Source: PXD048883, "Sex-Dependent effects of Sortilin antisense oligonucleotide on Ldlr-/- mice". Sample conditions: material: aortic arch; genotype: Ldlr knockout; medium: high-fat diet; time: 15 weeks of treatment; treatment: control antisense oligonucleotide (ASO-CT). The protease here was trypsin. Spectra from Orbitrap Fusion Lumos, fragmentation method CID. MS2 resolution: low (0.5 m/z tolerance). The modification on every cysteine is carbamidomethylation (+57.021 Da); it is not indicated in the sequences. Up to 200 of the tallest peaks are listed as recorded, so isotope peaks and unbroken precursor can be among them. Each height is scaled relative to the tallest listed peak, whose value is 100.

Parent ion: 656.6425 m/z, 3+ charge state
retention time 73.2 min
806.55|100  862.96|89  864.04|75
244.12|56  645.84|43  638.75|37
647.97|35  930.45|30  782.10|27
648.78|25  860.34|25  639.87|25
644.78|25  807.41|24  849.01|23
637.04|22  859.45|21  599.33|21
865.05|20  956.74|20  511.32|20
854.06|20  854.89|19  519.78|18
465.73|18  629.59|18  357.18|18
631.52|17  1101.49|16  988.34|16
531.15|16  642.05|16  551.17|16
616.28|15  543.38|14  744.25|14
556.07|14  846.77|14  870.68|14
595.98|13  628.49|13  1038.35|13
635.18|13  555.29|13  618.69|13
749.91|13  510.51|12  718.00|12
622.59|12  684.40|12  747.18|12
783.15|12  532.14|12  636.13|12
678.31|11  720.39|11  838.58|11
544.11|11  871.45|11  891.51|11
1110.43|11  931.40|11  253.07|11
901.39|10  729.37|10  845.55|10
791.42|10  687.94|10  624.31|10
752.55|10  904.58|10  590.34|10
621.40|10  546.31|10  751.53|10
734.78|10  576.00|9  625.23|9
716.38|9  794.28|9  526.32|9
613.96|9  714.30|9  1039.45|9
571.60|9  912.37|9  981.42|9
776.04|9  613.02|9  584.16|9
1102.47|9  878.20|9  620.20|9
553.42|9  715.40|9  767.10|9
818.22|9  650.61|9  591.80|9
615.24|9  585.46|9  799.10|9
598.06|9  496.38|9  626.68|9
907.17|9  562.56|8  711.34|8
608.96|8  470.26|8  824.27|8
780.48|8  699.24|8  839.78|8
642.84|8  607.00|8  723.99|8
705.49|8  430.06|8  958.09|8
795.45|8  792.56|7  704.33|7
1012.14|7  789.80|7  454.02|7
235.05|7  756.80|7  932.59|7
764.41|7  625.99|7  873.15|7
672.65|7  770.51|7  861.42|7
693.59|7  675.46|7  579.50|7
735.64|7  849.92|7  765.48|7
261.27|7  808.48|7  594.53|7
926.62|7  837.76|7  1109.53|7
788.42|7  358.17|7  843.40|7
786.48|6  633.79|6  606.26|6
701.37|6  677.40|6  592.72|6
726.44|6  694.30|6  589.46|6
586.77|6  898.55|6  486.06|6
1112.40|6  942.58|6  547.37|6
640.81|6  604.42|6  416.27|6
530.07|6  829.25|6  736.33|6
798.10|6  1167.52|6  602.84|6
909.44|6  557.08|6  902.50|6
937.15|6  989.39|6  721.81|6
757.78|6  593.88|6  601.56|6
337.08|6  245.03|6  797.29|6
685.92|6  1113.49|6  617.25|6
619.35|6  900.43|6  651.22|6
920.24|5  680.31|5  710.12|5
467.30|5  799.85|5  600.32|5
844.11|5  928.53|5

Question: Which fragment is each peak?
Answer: y2 (244.12), y3 (357.18), y4 (470.26), y6 (744.25), y7 (859.45), y8 (930.45), y8 2+ (465.73), b2 (261.27), b6 (677.40), b7 (824.27), b9 (1038.35), b9 2+ (519.78), b10 (1109.53), b10 2+ (555.29), b11 2+ (613.02), b13 2+ (749.91), b14 2+ (806.55), b15 2+ (862.96), y8 M+1 (931.40), b9 M+1 (1039.45)

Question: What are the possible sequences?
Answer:
1. FLDGDEM(+15.99)TLADCNLLPK | 99%

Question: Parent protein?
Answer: Chloride intracellular channel protein 4 (Clic4, Q9QYB1), residues 178 to 194.

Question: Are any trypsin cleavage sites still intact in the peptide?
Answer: None present.

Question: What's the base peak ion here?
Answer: The m/z 806.55 peak is b14 2+, meaning the first 14 residues (FLDGDEMTLADCNL), charge 2+.

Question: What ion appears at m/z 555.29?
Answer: m/z: 555.29 | Ion: b10 2+ | Description: the first 10 residues (FLDGDEMTLA), charge 2+